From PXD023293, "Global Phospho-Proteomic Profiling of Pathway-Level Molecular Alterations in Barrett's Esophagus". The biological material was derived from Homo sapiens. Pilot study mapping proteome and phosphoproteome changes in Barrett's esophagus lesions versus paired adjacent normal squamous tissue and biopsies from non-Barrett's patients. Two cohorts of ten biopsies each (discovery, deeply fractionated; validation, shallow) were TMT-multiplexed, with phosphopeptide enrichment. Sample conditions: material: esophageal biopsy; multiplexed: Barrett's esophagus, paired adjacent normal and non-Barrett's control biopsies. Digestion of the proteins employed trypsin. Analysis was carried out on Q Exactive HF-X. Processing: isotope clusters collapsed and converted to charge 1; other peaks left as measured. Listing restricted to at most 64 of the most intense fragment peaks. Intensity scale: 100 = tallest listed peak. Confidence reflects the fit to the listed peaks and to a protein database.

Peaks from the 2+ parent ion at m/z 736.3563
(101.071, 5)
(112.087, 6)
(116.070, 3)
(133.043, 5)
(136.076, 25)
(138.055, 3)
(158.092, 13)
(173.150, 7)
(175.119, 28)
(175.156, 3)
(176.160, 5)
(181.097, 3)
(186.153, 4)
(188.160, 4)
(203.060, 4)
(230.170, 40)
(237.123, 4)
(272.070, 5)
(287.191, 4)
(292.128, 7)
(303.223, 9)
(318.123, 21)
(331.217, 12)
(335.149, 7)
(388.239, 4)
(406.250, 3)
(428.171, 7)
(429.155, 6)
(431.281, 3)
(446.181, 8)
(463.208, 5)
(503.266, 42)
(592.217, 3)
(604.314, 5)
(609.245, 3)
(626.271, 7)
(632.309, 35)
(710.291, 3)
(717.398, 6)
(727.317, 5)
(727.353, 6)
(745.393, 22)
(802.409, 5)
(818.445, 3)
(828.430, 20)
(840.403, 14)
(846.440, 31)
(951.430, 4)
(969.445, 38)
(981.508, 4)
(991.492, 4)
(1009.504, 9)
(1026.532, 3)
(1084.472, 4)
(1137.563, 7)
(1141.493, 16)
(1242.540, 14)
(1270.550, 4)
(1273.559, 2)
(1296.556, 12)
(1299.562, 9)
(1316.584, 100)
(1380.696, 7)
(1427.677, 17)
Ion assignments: 175.119 [y1+ +R]; 335.149 [y2+ +C[+57.0215]]; 463.208 [y3+ +Q]; 626.271 [y4+ +Y]; 727.317 [y5+ +T]; 840.403 [y6+ +I]; 969.445 [y7+ +E]; 1084.472 [y8+ +D]; 1141.493 [y9+ +G]; 331.217 [b1+ +[+229.1629]-T]; 388.239 [b2+ +G]; 503.266 [b3+ +D]; 632.309 [b4+ +E]; 745.393 [b5+ +I]; 846.440 [b6+ +T]; 1009.504 [b7+ +Y]; 1137.563 [b8+ +Q]; 158.092 [y1-NH3+]; 318.123 [y2-NH3+]; 446.181 [y3-NH3+]; 609.245 [y4-NH3+]; 710.291 [y5-NH3+]; 951.430 [y7-H2O+]; 828.430 [b6-H2O+]; 991.492 [b7-H2O+]; 303.223 [a1+]; 604.314 [a4+]; 717.398 [a5+]; 818.445 [a6+]; 981.508 [a7+]; 727.353 [parent-H2O++]; 292.128 [internal YQ]; 101.071 [imm. Q]; 112.087 [imm. R-NH3]; 133.043 [imm. C(cam)]; 136.076 [imm. Y]; 230.170 [tag ion]
Rank 1: [+229.1629]-TGDEITYQC[+57.0215]R (99%)
Modifications: a TMT 6/10/11-plex tag on the N-terminus and carbamidomethylation on C9; Error: +0.3 ppm; Matched intensity: 66%; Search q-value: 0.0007; From protein: Complement factor H (CFH, P08603); Location: 286-295; Species: Homo sapiens; Precursor neutral mass: 1470.698 Da